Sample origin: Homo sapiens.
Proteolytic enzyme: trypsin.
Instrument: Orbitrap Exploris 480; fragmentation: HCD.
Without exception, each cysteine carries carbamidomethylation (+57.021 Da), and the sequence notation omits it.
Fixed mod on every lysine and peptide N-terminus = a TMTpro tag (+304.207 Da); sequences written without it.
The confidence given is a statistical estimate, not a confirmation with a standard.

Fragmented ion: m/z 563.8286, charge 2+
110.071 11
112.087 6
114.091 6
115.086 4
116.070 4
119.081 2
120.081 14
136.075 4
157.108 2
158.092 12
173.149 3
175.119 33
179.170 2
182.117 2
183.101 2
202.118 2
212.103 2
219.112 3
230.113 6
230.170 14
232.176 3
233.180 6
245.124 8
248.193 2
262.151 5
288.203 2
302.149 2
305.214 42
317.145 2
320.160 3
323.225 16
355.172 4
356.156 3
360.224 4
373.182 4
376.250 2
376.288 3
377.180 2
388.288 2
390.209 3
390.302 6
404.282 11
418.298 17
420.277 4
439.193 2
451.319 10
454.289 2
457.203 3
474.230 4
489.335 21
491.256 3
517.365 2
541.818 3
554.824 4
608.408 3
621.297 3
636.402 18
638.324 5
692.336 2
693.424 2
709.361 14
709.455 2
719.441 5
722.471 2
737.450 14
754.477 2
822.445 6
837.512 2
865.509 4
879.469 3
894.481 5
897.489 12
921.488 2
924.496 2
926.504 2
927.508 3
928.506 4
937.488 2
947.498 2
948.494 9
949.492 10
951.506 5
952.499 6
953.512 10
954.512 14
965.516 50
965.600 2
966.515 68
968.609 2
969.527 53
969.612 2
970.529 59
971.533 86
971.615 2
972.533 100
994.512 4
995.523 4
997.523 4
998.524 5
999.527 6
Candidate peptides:
  LAFTQSR	confident, 99%
Modified residues: only the fixed ones
Molecular formula: C44[13C]7H84N12[15N]2O14
Calculated mass: 1125.6467 Da
Mass error: -3.6 ppm
Intensity explained: 27%
Measured neutral mass: 1125.643 Da
Residues whose order the peaks leave open: none
Fragment assignments: 112.087 imm. R-17; 120.081 imm. F; 157.108 y1-18; 158.092 y1-17; 175.119 y1; 245.124 y2-17; 262.151 y2; 302.149 internal-AFT-18; 305.214 whole tag; 317.145 internal-TQS; 320.160 internal-AFT; 373.182 y3-17; 377.180 internal-FTQ; 390.209 y3; 390.302 a1; 418.298 b1; 474.230 y4-17; 489.335 b2; 491.256 y4; 554.824 prec-18^2; 608.408 a3; 621.297 y5-17; 636.402 b3; 638.324 y5; 692.336 y6-17; 709.361 y6; 709.455 a4; 719.441 b4-18; 737.450 b4; 837.512 a5; 865.509 b5